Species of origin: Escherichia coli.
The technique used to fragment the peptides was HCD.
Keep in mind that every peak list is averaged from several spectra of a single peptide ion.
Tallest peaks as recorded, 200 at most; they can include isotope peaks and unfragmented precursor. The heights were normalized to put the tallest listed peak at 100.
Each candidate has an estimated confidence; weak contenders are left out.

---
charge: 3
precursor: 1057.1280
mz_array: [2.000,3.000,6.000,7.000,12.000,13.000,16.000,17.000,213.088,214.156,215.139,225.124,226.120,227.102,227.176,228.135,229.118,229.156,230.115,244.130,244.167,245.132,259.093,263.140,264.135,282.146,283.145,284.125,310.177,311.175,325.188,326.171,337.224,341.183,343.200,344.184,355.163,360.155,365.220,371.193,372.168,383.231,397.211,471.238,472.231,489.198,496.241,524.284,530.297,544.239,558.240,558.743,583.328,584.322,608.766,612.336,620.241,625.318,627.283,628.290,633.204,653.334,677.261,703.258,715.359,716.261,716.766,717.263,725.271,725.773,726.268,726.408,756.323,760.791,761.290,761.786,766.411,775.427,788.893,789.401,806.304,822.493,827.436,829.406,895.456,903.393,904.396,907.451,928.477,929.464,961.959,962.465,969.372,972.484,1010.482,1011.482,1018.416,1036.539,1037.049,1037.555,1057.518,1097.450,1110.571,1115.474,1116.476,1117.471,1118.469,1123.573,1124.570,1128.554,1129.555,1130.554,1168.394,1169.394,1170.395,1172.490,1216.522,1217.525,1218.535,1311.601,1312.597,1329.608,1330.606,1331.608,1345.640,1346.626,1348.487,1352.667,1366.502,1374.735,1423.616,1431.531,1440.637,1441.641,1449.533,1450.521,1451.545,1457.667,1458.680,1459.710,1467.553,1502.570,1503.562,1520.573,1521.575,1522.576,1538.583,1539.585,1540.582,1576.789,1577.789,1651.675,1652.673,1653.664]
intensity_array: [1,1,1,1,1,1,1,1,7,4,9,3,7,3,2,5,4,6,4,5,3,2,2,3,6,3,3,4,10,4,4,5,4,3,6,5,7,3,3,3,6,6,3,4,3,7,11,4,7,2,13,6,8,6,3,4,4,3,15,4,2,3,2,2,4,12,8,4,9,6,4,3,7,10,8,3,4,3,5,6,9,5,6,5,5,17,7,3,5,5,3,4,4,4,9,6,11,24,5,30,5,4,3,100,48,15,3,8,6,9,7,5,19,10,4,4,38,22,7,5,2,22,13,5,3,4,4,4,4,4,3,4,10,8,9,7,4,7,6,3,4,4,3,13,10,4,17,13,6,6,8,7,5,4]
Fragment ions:
  310.177 y2 +YK
  496.241 y4 +GE
  627.283 y5 +M
  756.323 y6 +E
  903.393 y7 +F
  1018.416 y8 +D
  1115.474 y9 +P
  558.240 y9++
  1216.522 y10 +T
  608.766 y10++
  1329.608 y11 +L
  1457.667 y12 +Q
  1311.601 y11-H2O
  1440.637 y12-NH3
  961.959 y17-H2O++
  962.465 y17-NH3++
  325.188 int QLT-H2O
  343.200 int QLT
  360.155 int PDF
  371.193 int PTTA
  489.198 int PDFE
  612.336 int PTTAIQ
  620.241 int PDFEM
  677.261 int PDFEMG
  311.175 y2 isotope
  558.743 y9++ isotope
  628.290 y5 isotope
  904.396 y7 isotope
  1116.476 y9 isotope
  1117.471 y9 2nd isotope
  1118.469 y9 3rd isotope
  1217.525 y10 isotope
  1218.535 y10 2nd isotope
  1312.597 y11-H2O isotope
  1330.606 y11 isotope
  1331.608 y11 2nd isotope
  1441.641 y12-NH3 isotope
  1458.680 y12 isotope
Candidates, best first:
#1 C(cam)IFCGLCEEACPTTAIQLTPDFEMGEYK: 90%
Modifications: carbamidomethylation on C1; Chemical formula: C137H209N31O45S5; Calculated monoisotopic mass: 3168.3622 Da; Matched intensity: 42%; Cleavages seen: 10 of 27; Stretches of unproven order: C1-I16, G25-E26, Y27-K28